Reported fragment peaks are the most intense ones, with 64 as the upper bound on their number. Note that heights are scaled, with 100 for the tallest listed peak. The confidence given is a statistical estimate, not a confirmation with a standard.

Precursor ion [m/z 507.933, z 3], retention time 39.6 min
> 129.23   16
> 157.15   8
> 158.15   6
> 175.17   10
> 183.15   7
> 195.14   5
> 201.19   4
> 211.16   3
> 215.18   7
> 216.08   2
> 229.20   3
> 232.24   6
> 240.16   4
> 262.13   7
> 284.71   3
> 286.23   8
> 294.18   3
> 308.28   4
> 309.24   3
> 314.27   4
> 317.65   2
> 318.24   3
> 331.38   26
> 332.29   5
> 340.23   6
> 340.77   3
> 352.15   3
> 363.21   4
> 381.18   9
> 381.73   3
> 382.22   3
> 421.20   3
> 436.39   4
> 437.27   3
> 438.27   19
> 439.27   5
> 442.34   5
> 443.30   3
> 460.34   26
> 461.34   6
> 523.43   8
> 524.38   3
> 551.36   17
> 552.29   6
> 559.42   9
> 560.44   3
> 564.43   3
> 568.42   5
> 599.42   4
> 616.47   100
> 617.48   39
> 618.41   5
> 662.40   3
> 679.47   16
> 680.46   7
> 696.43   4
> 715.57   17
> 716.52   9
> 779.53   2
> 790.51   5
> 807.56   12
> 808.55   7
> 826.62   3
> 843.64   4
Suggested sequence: NEHGIQQVGVEVGR
Conf.: very high, 99%
PTMs: none | Formula: C63H104N22O22 | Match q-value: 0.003 | Measured neutral mass: 1520.777 Da | Stretches of unproven order: N1-H3
Peaks accounted for:
- 616.47: y6
- 617.48: y6 M+1
- 460.34: y4
- 331.38: y3
- 438.27: b4
- 551.36: b5
- 715.57: y7
- 679.47: b6
- 807.56: b7
- 175.17: y1
- 559.42: y5
- 381.18: b3
- 716.52: y7 M+1
- 157.15: y1-H2O or y3-H2O^2
- 215.18: y2-NH3
- 808.55: b7 M+1
- 680.46: b6 M+1
- 552.29: b5 M+1
- 232.24: y2
- 461.34: y4 M+1
- 439.27: b4 M+1
- 442.34: y4-H2O
- 843.64: y8
- 314.27: y3-NH3
- 363.21: b3-H2O
- 599.42: y6-NH3
- 560.44: y5 M+1
- 662.40: b6-NH3

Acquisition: Proteins were subjected to digestion with trypsin. For these spectra the fragmentation method was HCD. The fragment scans are low resolution (about ±0.5 m/z).